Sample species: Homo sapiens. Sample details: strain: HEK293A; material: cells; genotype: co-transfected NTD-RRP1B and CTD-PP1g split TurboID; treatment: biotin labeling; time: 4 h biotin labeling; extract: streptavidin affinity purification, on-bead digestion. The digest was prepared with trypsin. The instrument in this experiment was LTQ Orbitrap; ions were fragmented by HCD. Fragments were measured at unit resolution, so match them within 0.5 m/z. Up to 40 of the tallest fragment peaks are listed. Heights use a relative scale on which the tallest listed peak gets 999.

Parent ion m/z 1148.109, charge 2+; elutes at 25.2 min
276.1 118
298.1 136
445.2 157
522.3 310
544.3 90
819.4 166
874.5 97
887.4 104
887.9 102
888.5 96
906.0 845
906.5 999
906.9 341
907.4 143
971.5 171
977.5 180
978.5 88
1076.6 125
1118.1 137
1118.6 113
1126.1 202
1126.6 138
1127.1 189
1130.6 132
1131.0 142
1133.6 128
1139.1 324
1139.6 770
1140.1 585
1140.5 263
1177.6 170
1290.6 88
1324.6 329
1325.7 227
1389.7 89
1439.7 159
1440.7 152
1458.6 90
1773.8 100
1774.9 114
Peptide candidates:
* KKIDSQRDFTVASPAEFVTR 99%
Elemental formula: C101H163N29O32
Share of listed intensity explained: 56%
Bond coverage: 10 of 19
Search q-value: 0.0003
Source protein: Acetyl-CoA carboxylase 1 (ACACA, Q13085)
Residues: 92-111
Species: Homo sapiens
Order not fixed by the main ion series: K1-D4, S5-R7, P14-E16, F17-V18, T19-R20
Fragment annotation: y8+ (906.5), y16++ (906.0), y12+ (1324.6), parent-H2O++ (1139.1), y4+ (522.3), y12+ iso1 (1325.7), y9+ (977.5), b8+ (971.5), y11+ (1177.6), y7+ (819.4), y13+ (1439.7), y13+ iso1 (1440.7), y10+ (1076.6), y2+ (276.1), b16+ iso1 (1774.9), b9+ (1118.6), b16++ (887.4), b16+ (1773.8), a5+ (544.3), b12+ (1389.7), y9+ iso1 (978.5)